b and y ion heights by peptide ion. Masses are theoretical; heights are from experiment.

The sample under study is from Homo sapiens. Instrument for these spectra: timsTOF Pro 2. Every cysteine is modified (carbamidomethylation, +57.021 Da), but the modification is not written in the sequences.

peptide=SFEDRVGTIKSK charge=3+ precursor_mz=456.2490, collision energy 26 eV
362.240 28 y3
502.298 29 y9++
566.820 100 y10++
576.372 12 y5
640.354 35 y11++
732.461 5 y7
734.347 20 b6
791.368 2 b7
1005.500 12 b9

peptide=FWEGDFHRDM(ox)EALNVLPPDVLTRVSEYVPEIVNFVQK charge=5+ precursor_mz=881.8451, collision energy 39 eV
275.171 38 y2
334.155 56 b2
521.308 28 y4
537.303 96 y9++
586.837 100 y10++
635.246 62 b5
635.351 53 y5
734.420 47 y6
769.312 43 b12++
847.504 86 y7
882.875 70 b14++
932.410 80 b15++
976.546 44 y8
988.952 48 b16++
1073.599 41 y9
1086.004 68 b18++
1143.518 40 b19++
1166.631 49 y20++
1215.157 38 y21++

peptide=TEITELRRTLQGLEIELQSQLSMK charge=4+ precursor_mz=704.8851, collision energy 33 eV
347.184 60 y6++
365.185 30 y3
411.213 65 y7++
467.755 56 y8++
478.269 43 y4
606.328 24 y5
607.349 10 b10++
693.360 100 y6
699.889 38 b12++
756.431 34 b13++
820.952 38 b14++
821.419 22 y7
877.494 46 b15++
934.503 36 y8
942.015 26 b16++
998.557 29 b17++
1063.545 21 y9

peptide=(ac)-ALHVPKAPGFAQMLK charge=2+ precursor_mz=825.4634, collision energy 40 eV
364.198 100 b3
391.237 19 y3
463.266 77 b4
519.296 14 y4
590.333 40 y5
688.414 17 b6
737.401 20 y6
759.451 16 b7
891.476 5 y8
913.525 7 b9
962.513 11 y9
1060.594 9 b10
1090.608 19 y10
1131.631 12 b11
1187.661 38 y11
1259.690 13 b12
1286.729 19 y12
1390.730 19 b13

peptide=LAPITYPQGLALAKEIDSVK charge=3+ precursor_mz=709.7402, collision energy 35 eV
537.314 32 y10++
561.324 15 y5
659.376 27 b6
686.396 61 y13++
690.367 16 y6
734.922 100 y14++
816.454 37 y15++
818.462 22 y7
866.978 30 y16++
889.499 16 y8
923.520 31 y17++
941.509 22 b9
941.520 21 b18++
972.046 36 y18++
1002.583 23 y9
1073.620 25 y10
1186.704 4 y11
1468.837 23 y14

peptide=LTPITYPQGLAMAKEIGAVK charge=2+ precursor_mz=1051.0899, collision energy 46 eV
312.192 69 b3
487.324 98 y5
526.324 46 b5
689.387 100 b6
1084.604 22 b10